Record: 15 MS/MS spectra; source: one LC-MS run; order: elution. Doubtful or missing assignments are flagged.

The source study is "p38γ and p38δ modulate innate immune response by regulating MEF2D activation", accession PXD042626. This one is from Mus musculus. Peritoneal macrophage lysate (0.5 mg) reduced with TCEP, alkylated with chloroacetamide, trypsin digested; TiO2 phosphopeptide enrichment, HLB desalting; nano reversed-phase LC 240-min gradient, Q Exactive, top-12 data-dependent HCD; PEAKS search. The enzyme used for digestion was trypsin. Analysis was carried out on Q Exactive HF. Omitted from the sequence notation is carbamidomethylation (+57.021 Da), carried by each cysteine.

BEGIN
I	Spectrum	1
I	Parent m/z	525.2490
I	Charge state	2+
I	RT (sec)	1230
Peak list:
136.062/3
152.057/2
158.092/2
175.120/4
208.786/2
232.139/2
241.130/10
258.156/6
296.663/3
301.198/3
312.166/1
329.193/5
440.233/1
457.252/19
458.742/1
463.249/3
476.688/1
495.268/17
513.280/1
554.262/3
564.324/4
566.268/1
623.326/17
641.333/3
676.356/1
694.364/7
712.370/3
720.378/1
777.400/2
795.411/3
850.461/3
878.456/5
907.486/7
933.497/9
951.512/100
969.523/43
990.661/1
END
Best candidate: TRAPS[Phospho]PQGR (confident)
Mods: phosphorylation on S5
Matched intensity: 34%
Protein: Ubiquitin carboxyl-terminal hydrolase MINDY-1 (Mindy1, Q76LS9)
Organism: Mus musculus
Observed mass: 1048.483 Da
Residues whose order the peaks leave open: T1-R2, P4-S5, P6-Q7
Assignments:
* 457.252 = y4
* 623.326 = y6-H3PO4
* 495.268 = b5-H3PO4
* 241.130 = b2-NH3
* 694.364 = y7-H3PO4
* 258.156 = b2
* 329.193 = b3
* 175.120 = y1
* 301.198 = a3
* 296.663 = b6-H3PO4++
* 850.461 = y8-H3PO4
* 232.139 = y2
* 158.092 = y1-NH3
* 777.400 = b8-H3PO4
* 720.378 = b7-H3PO4
* 312.166 = b3-NH3

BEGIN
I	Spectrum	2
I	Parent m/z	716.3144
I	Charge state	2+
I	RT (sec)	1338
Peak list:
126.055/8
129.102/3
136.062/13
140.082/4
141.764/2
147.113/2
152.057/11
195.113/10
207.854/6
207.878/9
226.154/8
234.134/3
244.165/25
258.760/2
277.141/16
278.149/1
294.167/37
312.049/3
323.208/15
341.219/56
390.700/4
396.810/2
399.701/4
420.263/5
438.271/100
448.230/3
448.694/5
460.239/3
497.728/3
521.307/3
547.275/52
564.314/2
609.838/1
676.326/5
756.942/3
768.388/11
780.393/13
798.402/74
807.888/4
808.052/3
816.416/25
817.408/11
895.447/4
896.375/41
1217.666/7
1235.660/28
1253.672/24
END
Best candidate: HRPSS[Phospho]PAT[Phospho]PPPK (likely); alternatively HRPS[Phospho]SPAT[Phospho]PPPK (unlikely)
Protein: Serine/arginine repetitive matrix protein 1 (Srrm1, Q52KI8)
Organism: Mus musculus
Observed mass: 1430.614 Da
Assignments for the leading candidate:
* 438.271 = y4
* 341.219 = y3
* 547.275 = b5-H3PO4
* 896.375 = b8-H3PO4
* 294.167 = b2
* 244.165 = y2
* 277.141 = b2-NH3
* 323.208 = y3-H2O
* 195.113 = int PP
* 226.154 = y2-H2O
* 448.694 = b8-H3PO4++
* 420.263 = y4-H2O
* 129.102 = y1-H2O
* 521.307 = y5-H3PO4
* 460.239 = b4-H2O
* 147.113 = y1

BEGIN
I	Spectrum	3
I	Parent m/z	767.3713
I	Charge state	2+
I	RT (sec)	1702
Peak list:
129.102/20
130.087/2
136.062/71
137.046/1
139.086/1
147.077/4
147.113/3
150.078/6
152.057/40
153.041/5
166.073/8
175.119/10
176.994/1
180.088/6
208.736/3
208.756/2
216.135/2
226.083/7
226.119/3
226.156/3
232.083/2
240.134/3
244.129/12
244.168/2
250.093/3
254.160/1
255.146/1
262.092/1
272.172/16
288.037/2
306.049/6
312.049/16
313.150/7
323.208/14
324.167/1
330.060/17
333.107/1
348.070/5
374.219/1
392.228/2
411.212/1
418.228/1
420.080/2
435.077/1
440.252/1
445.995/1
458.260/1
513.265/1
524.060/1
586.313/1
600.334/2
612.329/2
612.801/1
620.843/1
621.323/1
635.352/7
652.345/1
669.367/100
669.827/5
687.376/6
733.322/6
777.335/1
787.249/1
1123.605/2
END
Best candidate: LSKEQNTPPKS[Phospho]PQ (probable)
Mods: phosphorylation on S11
Matched intensity: 10%
Protein: La-related protein 4B (Larp4b, Q6A0A2)
Organism: Mus musculus
Observed mass: 1532.728 Da
Residues whose order the peaks leave open: L1-E4, N6-T7, P8-K10
Assignments:
* 244.129 = y2
* 635.352 = y6-H3PO4
* 313.150 = y3-H3PO4
* 733.322 = y6
* 147.077 = y1
* 226.119 = y2-H2O
* 1123.605 = b10
* 458.260 = b4
* 586.313 = b5
* 440.252 = b4-H2O

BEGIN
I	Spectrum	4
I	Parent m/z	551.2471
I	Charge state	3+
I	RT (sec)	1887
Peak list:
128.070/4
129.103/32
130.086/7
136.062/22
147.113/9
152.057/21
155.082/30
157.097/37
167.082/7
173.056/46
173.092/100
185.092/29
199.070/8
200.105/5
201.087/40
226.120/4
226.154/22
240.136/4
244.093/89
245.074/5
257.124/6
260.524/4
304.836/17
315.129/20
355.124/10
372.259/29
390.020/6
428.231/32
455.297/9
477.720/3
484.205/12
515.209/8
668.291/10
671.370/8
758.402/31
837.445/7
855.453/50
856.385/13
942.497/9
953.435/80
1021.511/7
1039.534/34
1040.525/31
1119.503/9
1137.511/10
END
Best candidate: AEDGAAPSPSSET[Phospho]PKK (probable)
Mods: phosphorylation on T13
Matched intensity: 80%
Protein: Myristoylated alanine-rich C-kinase substrate (Marcks, P26645)
Organism: Mus musculus
Observed mass: 1650.719 Da
Residues whose order the peaks leave open: A1-E2, D3-A6, P7-S8, S10-T13, P14-K15
Assignments:
* 173.092 = a2
* 244.093 = int DGA
* 953.435 = y8
* 855.453 = y8-H3PO4
* 173.056 = int DG
* 201.087 = b2
* 157.097 = int PS-CO
* 1039.534 = y10-H3PO4
* 129.103 = y1-H2O
* 428.231 = y8-H3PO4++
* 758.402 = y7-H3PO4
* 372.259 = y3
* 185.092 = int PS
* 226.154 = int PK
* 315.129 = int DGAA
* 856.385 = y7
* 1137.511 = y10
* 355.124 = b4-H2O
* 147.113 = y1
* 942.497 = y9-H3PO4
* 455.297 = y4-H3PO4
* 1119.503 = y10-H2O
* 515.209 = b6
* 671.370 = y6-H3PO4
* 167.082 = int PS-H2O
* 130.086 = y1-NH3
* 200.105 = int GAA
* 240.136 = int AAP

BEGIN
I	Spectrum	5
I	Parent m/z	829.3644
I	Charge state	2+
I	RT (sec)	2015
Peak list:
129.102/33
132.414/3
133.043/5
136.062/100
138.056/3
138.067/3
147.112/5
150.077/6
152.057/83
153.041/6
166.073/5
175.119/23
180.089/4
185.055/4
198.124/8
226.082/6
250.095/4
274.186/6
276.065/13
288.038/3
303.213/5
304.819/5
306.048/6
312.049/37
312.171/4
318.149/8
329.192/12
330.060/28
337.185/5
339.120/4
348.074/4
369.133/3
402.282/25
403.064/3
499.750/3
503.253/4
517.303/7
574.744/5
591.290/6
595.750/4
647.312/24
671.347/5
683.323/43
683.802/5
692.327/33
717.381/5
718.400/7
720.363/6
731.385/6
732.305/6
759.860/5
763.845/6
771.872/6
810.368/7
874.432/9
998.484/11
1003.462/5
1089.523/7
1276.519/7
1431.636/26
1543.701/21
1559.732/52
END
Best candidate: KS[Phospho]TGDSQNLGSSSPGR (likely); alternatively KST[Phospho]GDSQNLGSSSPGR (unlikely)
Protein: Growth arrest-specific protein 7 (Gas7, Q60780)
Organism: Mus musculus
Observed mass: 1656.714 Da
Assignments for the leading candidate:
* 1431.636 = y15-H3PO4
* 647.312 = y7
* 175.119 = y1
* 329.192 = y3
* 874.432 = y9
* 198.124 = b2-H3PO4
* 1089.523 = y11
* 503.253 = y5
* 312.171 = y3-NH3

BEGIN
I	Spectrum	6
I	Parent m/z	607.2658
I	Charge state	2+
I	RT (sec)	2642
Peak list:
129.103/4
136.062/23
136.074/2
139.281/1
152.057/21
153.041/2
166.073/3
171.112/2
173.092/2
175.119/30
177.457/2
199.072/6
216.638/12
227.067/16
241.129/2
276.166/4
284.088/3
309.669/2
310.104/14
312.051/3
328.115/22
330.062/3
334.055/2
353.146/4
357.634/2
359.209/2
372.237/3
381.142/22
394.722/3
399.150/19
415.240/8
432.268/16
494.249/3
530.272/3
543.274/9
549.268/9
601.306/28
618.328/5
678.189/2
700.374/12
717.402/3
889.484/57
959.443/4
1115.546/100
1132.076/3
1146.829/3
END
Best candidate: [Acetyl]-S[Phospho]DTAVADTRR (confident)
Mods: acetylation on the N-terminus and phosphorylation on S1
Matched intensity: 46%
Protein: Sorting nexin-12 (Snx12, O70493)
Organism: Mus musculus
Observed mass: 1212.517 Da
Residues whose order the peaks leave open: S1-D2, A6-D7, T8-R9
Assignments:
* 889.484 = y8
* 175.119 = y1
* 601.306 = y5-NH3
* 328.115 = b3-H3PO4
* 399.150 = b4-H3PO4
* 227.067 = b2-H3PO4
* 432.268 = y3
* 700.374 = y6-NH3
* 415.240 = y3-NH3
* 618.328 = y5
* 530.272 = y4-NH3
* 717.402 = y6
* 494.249 = y9-NH3++
* 394.722 = y7++
* 309.669 = y5++
* 171.112 = int AV
* 173.092 = int TA

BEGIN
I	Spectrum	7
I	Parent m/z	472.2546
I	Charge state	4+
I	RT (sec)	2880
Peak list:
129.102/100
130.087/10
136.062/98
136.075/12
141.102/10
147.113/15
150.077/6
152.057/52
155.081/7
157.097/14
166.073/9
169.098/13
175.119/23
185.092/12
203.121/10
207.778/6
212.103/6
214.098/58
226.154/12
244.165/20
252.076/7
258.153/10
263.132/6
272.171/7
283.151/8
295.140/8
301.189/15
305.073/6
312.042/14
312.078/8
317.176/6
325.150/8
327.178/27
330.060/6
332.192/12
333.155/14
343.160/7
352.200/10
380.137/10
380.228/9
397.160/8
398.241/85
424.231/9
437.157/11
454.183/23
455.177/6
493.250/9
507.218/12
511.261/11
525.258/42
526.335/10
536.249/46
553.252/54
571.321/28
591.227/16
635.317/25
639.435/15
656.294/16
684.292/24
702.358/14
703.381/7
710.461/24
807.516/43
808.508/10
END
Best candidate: RTS[Phospho]PSKPSSAPALKPGPK (probable); alternatively RT[Phospho]SPSKPSSAPALKPGPK (unlikely)
Mods: phosphorylation on S3
Matched intensity: 35%
Protein: Microtubule-associated protein 4 (Map4, P27546)
Organism: Mus musculus
Observed mass: 1884.989 Da
Residues whose order the peaks leave open: R1-T2, S3-A10, A12-L13
Assignments for the leading candidate:
* 129.102 = y1-H2O
* 398.241 = y4
* 807.516 = y8
* 327.178 = b3-H3PO4
* 710.461 = y7
* 244.165 = y2
* 591.227 = b5-H2O
* 301.189 = y3
* 147.113 = y1
* 226.154 = y2-H2O
* 511.261 = b5-H3PO4
* 258.153 = b2
* 130.087 = y1-NH3
* 526.335 = y5
* 424.231 = b4-H3PO4
* 380.228 = y4-H2O
* 397.160 = a3
* 343.160 = int PSSA

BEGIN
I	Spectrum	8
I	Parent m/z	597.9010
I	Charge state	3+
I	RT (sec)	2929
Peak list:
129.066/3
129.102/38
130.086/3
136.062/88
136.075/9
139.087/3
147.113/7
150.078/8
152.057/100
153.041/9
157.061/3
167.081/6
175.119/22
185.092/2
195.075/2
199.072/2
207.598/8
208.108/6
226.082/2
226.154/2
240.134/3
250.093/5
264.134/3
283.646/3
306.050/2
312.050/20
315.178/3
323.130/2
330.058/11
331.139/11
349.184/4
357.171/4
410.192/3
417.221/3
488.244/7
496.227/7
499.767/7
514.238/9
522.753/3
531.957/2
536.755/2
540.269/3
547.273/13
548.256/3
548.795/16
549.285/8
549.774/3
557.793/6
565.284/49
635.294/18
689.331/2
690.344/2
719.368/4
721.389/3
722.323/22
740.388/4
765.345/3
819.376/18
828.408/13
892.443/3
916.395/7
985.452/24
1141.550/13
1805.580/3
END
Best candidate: RNSSS[Phospho]PPS[Phospho]PSSMNQR (likely); alternatively RNSS[Phospho]SPPS[Phospho]PSSMNQR (unlikely); alternatively RNS[Phospho]SSPPS[Phospho]PSSMNQR (unlikely)
Protein: Interferon regulatory factor 2-binding protein 2 (Irf2bp2, E9Q1P8)
Organism: Mus musculus
Observed mass: 1790.681 Da
Assignments for the leading candidate:
* 985.452 = y9-H3PO4
* 175.119 = y1
* 722.323 = y6
* 819.376 = y7
* 635.294 = y5
* 514.238 = b5-H3PO4
* 548.256 = y4
* 410.192 = y7++
* 417.221 = y3

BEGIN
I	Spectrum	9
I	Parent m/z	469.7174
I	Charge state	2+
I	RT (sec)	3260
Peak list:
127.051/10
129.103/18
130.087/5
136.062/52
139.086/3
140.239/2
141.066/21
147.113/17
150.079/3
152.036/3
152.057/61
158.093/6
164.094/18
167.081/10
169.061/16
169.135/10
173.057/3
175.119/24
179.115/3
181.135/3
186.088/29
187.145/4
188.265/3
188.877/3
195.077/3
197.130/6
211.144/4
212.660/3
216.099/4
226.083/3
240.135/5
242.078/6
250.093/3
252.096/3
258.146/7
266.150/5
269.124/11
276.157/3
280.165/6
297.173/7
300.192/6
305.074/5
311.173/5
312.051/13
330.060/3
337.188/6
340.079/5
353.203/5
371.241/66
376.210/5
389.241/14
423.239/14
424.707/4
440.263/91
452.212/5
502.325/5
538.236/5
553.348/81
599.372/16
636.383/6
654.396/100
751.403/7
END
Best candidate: GDS[Phospho]PIIEK (probable)
Mods: phosphorylation on S3
Matched intensity: 10%
Protein: PHD finger protein 11 (Phf11, A6H5X4)
Organism: Mus musculus
Observed mass: 937.420 Da
Residues whose order the peaks leave open: G1-D2
Assignments:
* 129.103 = y1-H2O
* 147.113 = y1
* 389.241 = y3
* 258.146 = y2-H2O
* 242.078 = b3-H3PO4
* 300.192 = y5++
* 130.087 = y1-NH3
* 452.212 = b5-H3PO4
* 502.325 = y4
* 173.057 = b2
* 276.157 = y2

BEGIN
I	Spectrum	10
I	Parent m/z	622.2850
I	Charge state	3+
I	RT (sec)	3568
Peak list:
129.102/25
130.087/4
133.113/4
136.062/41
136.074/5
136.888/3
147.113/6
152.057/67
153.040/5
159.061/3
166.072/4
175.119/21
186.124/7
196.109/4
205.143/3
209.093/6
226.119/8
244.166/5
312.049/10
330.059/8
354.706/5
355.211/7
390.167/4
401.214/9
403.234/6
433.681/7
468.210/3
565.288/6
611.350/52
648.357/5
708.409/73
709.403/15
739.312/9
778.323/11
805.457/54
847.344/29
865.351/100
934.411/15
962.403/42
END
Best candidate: SDRHQDGS[Phospho]PPPPLPER (probable); alternatively S[Phospho]DRHQDGSPPPPLPER (unlikely)
Mods: phosphorylation on S8
Matched intensity: 55%
Protein: Tyrosine-protein phosphatase non-receptor type 22 (Ptpn22, P29352)
Organism: Mus musculus
Observed mass: 1863.833 Da
Residues whose order the peaks leave open: S1-D6, G7-P9, P12-L13, P14-E15
Assignments for the leading candidate:
* 865.351 = b8-H3PO4
* 708.409 = y6
* 805.457 = y7
* 611.350 = y5
* 962.403 = b9-H3PO4
* 175.119 = y1
* 778.323 = b7-H2O
* 739.312 = b6
* 401.214 = y3
* 403.234 = y7++
* 354.706 = y6++

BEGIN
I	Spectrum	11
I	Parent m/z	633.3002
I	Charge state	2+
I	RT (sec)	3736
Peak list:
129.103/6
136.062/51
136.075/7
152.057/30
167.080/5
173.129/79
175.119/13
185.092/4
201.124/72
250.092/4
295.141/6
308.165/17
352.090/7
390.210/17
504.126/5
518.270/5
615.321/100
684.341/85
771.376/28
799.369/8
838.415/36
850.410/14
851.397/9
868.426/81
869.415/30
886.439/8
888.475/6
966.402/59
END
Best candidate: SIVPSS[Phospho]PQSQR (probable)
Mods: phosphorylation on S6
Matched intensity: 72%
Protein: Stromal interaction molecule 2 (Stim2, P83093)
Organism: Mus musculus
Observed mass: 1264.586 Da
Residues whose order the peaks leave open: S1-I2, P4-S6, S9-Q10
Assignments:
* 615.321 = y5
* 684.341 = y6-H3PO4
* 868.426 = y8-H3PO4
* 173.129 = a2
* 201.124 = b2
* 966.402 = y8
* 771.376 = y7-H3PO4
* 308.165 = y5++
* 390.210 = y3
* 175.119 = y1
* 352.090 = int PSS[Phospho]
* 167.080 = int PS-H2O
* 518.270 = y4
* 185.092 = int PS

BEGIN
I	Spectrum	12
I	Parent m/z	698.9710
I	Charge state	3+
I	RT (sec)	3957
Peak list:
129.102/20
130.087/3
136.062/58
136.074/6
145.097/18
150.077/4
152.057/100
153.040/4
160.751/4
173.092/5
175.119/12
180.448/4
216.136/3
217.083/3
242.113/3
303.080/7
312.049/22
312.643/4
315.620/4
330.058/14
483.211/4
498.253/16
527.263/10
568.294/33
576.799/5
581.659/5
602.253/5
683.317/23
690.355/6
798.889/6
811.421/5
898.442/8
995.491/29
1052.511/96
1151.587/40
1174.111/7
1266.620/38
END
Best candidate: TAS[Phospho]CSELDVGPSKDGHQAR (likely); alternatively TASCS[Phospho]ELDVGPSKDGHQAR (unlikely)
Protein: Kinesin-like protein KIF13A (Kif13a, Q9EQW7)
Organism: Mus musculus
Observed mass: 2093.891 Da
Assignments for the leading candidate:
* 1052.511 = y10
* 1151.587 = y11
* 1266.620 = y12
* 568.294 = y5
* 995.491 = y9
* 683.317 = y6
* 145.097 = a2
* 498.253 = y9++
* 175.119 = y1
* 898.442 = y8
* 690.355 = y13++
* 811.421 = y7
* 173.092 = b2
* 217.083 = int SE
* 242.113 = b3-H3PO4
* 216.136 = int SK

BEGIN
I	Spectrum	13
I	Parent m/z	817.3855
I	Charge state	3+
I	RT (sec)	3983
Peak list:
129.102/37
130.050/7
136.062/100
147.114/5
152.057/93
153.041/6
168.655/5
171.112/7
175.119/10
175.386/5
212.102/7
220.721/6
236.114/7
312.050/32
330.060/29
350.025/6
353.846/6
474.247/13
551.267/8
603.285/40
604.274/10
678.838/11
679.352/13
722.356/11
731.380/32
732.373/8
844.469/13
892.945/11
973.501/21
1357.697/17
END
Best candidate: LGTGGGGS[Phospho]PDKSPSAQELKEQGNR (possible); alternatively LGTGGGGSPDKS[Phospho]PSAQELKEQGNR (unlikely); alternatively LGT[Phospho]GGGGSPDKSPSAQELKEQGNR (unlikely); alternatively LGTGGGGSPDKSPS[Phospho]AQELKEQGNR (unlikely)
Protein: E3 ubiquitin-protein ligase CHIP (Stub1, Q9WUD1)
Organism: Mus musculus
Observed mass: 2449.135 Da
Assignments for the leading candidate:
* 603.285 = y5
* 731.380 = y6
* 973.501 = y8
* 844.469 = y7
* 474.247 = y4
* 722.356 = y13++
* 678.838 = y12++
* 175.119 = y1
* 171.112 = b2

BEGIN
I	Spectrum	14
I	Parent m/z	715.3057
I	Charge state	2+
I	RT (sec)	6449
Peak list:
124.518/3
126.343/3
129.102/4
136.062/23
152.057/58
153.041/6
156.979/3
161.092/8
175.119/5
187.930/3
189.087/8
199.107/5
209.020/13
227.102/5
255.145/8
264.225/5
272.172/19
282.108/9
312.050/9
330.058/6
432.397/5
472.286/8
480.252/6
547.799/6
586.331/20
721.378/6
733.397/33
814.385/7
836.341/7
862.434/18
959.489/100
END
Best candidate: TSS[Phospho]DPEFNSLPR (probable); alternatively TS[Phospho]SDPEFNSLPR (unlikely); alternatively T[Phospho]SSDPEFNSLPR (unlikely)
Mods: phosphorylation on S3
Matched intensity: 58%
Protein: PML-RARA-regulated adapter molecule 1 (Pram1, Q6BCL1)
Organism: Mus musculus
Observed mass: 1428.597 Da
Residues whose order the peaks leave open: T1-S2, S3-D4, S9-L10
Assignments for the leading candidate:
* 959.489 = y8
* 733.397 = y6
* 586.331 = y5
* 272.172 = y2
* 862.434 = y7
* 161.092 = a2
* 255.145 = y2-NH3
* 189.087 = b2
* 472.286 = y4
* 480.252 = y8++
* 175.119 = y1
* 227.102 = int PE
* 199.107 = int PE-CO

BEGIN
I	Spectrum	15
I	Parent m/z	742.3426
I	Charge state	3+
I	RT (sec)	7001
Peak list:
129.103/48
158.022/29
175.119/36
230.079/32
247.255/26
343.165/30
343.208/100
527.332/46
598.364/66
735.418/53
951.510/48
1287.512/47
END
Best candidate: KQEFMS[Phospho]DTNLSEHAAIPAR (possible); alternatively KQEFMSDT[Phospho]NLSEHAAIPAR (unlikely)
Protein: Dedicator of cytokinesis protein 2 (Dock2, Q8C3J5)
Organism: Mus musculus
Observed mass: 2224.006 Da
Assignments for the leading candidate:
* 343.208 = y3
* 598.364 = y6
* 735.418 = y7
* 951.510 = y9
* 527.332 = y5
* 175.119 = y1